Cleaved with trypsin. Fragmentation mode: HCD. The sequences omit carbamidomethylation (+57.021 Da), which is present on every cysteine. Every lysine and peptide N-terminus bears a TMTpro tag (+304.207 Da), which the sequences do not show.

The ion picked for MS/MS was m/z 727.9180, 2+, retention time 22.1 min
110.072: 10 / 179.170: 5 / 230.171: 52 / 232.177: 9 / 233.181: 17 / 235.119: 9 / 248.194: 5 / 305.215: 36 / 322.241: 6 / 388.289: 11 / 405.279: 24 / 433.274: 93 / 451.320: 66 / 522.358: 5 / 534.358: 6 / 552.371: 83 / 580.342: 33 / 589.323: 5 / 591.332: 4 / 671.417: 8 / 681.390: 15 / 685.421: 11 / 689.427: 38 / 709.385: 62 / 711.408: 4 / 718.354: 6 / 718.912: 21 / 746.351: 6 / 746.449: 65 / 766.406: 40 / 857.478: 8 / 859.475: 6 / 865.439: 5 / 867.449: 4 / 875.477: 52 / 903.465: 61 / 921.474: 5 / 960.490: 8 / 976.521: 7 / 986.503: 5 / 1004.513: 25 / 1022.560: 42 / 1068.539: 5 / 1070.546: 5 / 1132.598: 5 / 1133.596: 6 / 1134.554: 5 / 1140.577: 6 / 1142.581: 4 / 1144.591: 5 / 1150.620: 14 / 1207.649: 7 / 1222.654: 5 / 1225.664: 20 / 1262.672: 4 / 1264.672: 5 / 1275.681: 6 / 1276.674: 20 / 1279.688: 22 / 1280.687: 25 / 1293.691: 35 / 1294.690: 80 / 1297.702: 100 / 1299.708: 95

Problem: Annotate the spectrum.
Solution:
- 451.320: y1 +K
- 552.371: y2 +T
- 689.427: y3 +H
- 746.449: y4 +G
- 1022.560: y6 +FE
- 433.274: b1 +Q
- 580.342: b2 +F
- 709.385: b3 +E
- 766.406: b4 +G
- 903.465: b5 +H
- 1004.513: b6 +T
- 534.358: y2-H2O
- 671.417: y3-H2O
- 857.478: y5-H2O
- 986.503: b6-H2O
- 405.279: a1
- 681.390: a3
- 875.477: a5
- 976.521: a6
- 718.912: precursor-H2O++
- 110.072: Imm-H
- 305.215: intact tag

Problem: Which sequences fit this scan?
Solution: QFEGHTK
Match confidence: 99%

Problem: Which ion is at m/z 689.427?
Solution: Peak m/z 689.427 -> y3: the last 3 residues (HTK), charge 1+.

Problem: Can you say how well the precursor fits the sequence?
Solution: The calculated m/z is 727.9160, so the error is +2.7 ppm.